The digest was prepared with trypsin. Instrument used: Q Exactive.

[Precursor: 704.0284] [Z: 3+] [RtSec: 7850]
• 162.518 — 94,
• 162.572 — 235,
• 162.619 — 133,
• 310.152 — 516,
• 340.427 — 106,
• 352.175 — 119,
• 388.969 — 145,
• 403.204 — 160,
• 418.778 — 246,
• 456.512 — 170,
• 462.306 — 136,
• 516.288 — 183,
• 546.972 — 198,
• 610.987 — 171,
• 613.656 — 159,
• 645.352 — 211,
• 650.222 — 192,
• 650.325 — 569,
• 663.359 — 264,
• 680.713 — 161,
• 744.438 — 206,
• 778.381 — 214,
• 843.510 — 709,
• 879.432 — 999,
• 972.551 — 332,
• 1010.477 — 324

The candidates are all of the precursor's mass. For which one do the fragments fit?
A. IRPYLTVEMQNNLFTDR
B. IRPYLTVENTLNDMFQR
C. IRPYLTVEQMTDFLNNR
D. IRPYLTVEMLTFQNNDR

The answer is C.

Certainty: 99%
Peak identities: y3 (403.204), y4 (516.288), y5 (663.359), b6 (744.438), y6 (778.381), b7 (843.510), y7 (879.432), b8 (972.551), y8 (1010.477)